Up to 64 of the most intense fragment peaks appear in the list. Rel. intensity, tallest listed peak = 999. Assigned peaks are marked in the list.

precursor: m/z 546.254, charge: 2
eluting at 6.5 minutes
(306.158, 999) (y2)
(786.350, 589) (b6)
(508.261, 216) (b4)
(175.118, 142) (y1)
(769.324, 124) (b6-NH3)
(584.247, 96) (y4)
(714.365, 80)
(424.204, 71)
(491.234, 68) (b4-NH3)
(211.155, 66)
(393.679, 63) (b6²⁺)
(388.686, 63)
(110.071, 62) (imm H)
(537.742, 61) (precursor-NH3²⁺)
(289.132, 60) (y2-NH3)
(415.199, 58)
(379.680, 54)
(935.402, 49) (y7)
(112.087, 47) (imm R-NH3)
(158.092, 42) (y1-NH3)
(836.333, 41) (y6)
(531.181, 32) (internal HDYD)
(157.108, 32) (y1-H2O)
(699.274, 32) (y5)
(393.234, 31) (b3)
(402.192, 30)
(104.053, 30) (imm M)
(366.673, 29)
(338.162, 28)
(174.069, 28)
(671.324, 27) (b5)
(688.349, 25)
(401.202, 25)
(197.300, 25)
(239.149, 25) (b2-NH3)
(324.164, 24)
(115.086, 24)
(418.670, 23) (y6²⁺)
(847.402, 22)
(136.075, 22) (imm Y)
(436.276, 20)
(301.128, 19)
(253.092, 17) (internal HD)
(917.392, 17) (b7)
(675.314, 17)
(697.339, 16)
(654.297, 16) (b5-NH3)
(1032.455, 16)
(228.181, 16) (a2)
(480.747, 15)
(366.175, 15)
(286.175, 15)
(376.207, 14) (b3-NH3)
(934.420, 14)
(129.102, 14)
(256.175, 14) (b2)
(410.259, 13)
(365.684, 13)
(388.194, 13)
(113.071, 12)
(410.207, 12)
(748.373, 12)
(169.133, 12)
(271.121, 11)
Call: RVHDYDMR
Reliability: 0.99
PTMs: none | Formula: C45H70N16O14S | Share of listed intensity explained: 77% | Protein match: YTH domain-containing protein 1 (YTHDC1, Q96MU7) | Organism: Homo sapiens | Order not shown by the fragments: none

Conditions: The sample originates from Homo sapiens. Proteins were cut into peptides with trypsin. Fragment ions were generated by HCD.